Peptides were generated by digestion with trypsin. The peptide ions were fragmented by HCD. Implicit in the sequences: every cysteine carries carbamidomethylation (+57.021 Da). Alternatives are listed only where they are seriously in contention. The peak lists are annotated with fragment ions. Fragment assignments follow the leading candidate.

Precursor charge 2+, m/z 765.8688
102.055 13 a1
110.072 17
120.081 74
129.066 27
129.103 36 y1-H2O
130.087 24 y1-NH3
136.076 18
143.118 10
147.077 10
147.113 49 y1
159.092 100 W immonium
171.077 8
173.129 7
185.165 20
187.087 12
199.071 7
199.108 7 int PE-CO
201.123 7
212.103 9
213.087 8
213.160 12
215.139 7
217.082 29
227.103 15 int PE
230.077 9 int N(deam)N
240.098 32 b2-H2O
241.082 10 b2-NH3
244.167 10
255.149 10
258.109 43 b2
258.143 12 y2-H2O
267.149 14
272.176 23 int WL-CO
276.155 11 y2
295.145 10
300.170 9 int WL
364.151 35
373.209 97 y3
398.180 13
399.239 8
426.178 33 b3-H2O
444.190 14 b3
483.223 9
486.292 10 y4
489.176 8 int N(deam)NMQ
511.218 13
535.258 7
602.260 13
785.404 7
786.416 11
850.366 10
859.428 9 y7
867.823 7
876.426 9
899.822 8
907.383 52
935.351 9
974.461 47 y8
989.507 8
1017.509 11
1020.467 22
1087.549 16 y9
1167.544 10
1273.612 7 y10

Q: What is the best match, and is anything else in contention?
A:
- EQWLN(deam)NMQIPEK - 90%
- EQWLNN(deam)MQIPEK - 5%
Same sequence; the site is what is uncertain.